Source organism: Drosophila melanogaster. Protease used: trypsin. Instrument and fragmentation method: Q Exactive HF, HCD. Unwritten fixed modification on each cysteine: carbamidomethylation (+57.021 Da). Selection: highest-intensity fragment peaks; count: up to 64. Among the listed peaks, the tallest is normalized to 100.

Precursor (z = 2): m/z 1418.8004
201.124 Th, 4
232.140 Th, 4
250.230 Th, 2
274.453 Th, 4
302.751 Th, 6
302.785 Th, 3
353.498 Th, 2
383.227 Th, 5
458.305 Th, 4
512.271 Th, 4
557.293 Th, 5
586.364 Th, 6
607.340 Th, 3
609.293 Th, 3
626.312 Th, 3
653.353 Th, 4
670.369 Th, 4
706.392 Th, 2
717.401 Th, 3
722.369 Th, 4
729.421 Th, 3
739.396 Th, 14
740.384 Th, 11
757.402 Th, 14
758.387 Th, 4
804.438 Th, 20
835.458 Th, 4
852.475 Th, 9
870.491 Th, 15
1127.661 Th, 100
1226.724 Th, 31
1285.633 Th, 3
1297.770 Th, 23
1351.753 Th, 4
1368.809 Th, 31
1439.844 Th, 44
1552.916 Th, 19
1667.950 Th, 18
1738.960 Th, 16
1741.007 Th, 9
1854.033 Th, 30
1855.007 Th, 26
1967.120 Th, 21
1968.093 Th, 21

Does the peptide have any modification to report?
No.

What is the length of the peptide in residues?
It contains 28 residues.

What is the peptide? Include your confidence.
#1 ISLSLENIIDADIAAAVPLISMGALLGR (confidence 98%)

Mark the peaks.
y11 1127.661
y15 1439.844
y12 1226.724
y14 1368.809
y19 1854.033
y13 1297.770
y20 1967.120
y8 804.438
y16 1552.916
y17 1667.950
y18 1738.960
b8 870.491
b7-H2O 739.396
b7 757.402
b7-NH3 740.384
b8-H2O 852.475
y6 586.364
b4-H2O 383.227
y14-NH3 1351.753
b2 201.124
y2 232.140
y4 458.305
y7 717.401

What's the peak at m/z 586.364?
m/z 586.364: y6, the last 6 residues (GALLGR), charge 1+.

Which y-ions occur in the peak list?
y2, y4, y6, y7, y8, y11, y12, y13, y14, y15, y16, y17, y18, y19 and y20.